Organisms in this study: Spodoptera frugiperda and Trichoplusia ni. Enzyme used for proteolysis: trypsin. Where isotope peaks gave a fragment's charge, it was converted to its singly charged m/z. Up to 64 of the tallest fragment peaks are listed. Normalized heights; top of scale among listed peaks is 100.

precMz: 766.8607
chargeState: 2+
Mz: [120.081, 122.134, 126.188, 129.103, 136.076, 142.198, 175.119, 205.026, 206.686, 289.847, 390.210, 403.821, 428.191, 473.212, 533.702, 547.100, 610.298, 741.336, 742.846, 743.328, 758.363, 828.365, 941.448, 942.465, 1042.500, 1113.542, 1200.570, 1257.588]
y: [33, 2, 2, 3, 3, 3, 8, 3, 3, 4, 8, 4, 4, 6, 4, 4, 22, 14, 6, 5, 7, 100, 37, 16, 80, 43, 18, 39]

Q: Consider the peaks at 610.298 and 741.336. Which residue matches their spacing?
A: The interval measures 131.038 and matches methionine (M), residue mass 131.040.

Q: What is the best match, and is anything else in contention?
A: AGFGSATLSMGYSGAR [0.99]

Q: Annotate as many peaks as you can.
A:
120.081 Imm-F
136.076 Imm-Y
175.119 y1
390.210 y4
473.212 b6-H2O
610.298 y6
741.336 y7
828.365 y8
941.448 y9
1042.500 y10
1113.542 y11
1200.570 y12
1257.588 y13

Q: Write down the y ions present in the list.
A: y1, y4, y6, y7, y8, y9, y10, y11, y12 and y13.

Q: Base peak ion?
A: The ion y8 gives the peak at m/z 828.365; it corresponds to the last 8 residues (SMGYSGAR), charge 1+.

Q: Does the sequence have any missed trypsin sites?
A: There are none.